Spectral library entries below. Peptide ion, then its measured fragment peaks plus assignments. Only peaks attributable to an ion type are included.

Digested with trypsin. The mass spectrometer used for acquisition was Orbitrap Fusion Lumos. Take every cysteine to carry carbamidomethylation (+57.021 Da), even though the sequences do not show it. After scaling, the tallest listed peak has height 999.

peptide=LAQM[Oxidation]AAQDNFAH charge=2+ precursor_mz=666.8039
120.079 194 immonium F
156.076 999 y1
157.133 266 a2
185.128 260 b2
313.186 354 b3
347.138 175 int(AQM[Oxidation])
374.180 184 y3
377.147 139 int(DNF)
488.229 143 y4
565.736 250 y10-H2O++
603.253 425 y5
713.299 169 y6-H2O
714.284 199 y6-NH3
731.316 358 y6
802.347 660 y7
856.364 154 y8-NH3
873.381 683 y8
956.426 300 y9-CH4SO
1020.419 335 y9
Confidence in the match: secure, 99%

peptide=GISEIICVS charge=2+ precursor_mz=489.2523
106.049 342 y1
133.043 342 immonium C(cam)
143.117 999 a2
171.112 374 b2
187.108 76 y2-H2O
205.118 126 y2
240.134 157 b3-H2O
258.145 84 b3
312.154 99 int(ISE-H2O)
330.166 475 int(ISE)
347.138 100 y3-H2O
365.148 183 y3
369.177 230 b4-H2O
387.188 298 b4
443.248 161 int(ISEI)
472.273 173 a5
482.260 234 b5-H2O
500.269 390 b5
Confidence in the match: secure, 99%

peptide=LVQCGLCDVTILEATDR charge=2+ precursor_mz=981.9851
175.119 307 y1
185.165 246 a2
213.159 149 b2
215.138 40 int(TI)
218.059 70 int(CG)
228.135 58 int(VQ)
274.122 39 int(LC)
276.064 52 int(CD)
289.096 87 int(QC)
331.143 145 int(CGL)
341.217 88 b3
346.118 68 int(QCG)
389.149 37 int(LCD)
391.195 75 y3
445.203 37 y4-NH3
459.200 84 int(QCGL)
462.231 306 y4
591.271 196 y5
704.355 364 y6
817.439 206 y7
918.484 608 y8
1017.550 537 y9
1132.571 494 y10
1274.614 37 y11-H2O
1292.607 999 y11
1405.688 218 y12
1462.714 793 y13
1605.735 90 y14-NH3
1622.750 621 y14
1732.793 263 y15-H2O
1733.769 78 y15-NH3
1750.808 98 y15
Confidence in the match: secure, 99%